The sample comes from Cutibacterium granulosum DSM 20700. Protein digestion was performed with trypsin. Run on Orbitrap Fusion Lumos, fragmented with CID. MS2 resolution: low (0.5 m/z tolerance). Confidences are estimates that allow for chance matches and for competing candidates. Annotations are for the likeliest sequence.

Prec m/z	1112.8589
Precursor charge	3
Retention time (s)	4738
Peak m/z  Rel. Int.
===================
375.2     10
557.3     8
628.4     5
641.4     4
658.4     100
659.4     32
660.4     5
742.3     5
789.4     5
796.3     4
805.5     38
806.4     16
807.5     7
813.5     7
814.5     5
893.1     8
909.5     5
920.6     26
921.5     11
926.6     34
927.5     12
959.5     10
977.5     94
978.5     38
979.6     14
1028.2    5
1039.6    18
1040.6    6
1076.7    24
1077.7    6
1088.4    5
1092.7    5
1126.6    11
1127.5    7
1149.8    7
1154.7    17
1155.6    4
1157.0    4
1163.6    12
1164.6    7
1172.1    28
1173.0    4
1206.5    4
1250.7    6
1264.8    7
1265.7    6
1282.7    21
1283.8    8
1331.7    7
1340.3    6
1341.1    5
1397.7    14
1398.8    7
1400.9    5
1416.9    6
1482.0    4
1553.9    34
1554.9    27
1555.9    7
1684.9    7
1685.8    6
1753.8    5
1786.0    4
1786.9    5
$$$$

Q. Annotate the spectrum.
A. 375.2 is y3; 557.3 is b6; 628.4 is b7; 641.4 is y6-17; 658.4 is y6; 659.4 is y6 M+1; 742.3 is b8; 805.5 is y7; 806.4 is y7 M+1; 813.5 is b9; 909.5 is b10-17; 920.6 is y8; 921.5 is y8 M+1; 926.6 is b10; 927.5 is b10 M+1; 959.5 is y9-18; 977.5 is y9; 978.5 is y9 M+1; 1039.6 is b11; 1040.6 is b11 M+1; 1076.7 is y10; 1077.7 is y10 M+1; 1126.6 is a12; 1149.8 is y23^2; 1154.7 is b12; 1155.6 is b12 M+1; 1163.6 is y11; 1164.6 is y11 M+1; 1282.7 is b14; 1283.8 is b14 M+1; 1340.3 is b28^2; 1397.7 is b15; 1398.8 is b15 M+1; 1482.0 is b31^2; 1553.9 is b17; 1554.9 is b17 M+1; 1684.9 is b18; 1685.8 is b18 M+1; 1786.0 is b19; 1786.9 is b19 M+1

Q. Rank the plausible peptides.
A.
- AEAADVANAILDGADGVMTSAETSVGDFPGETVR (confidence 0.99)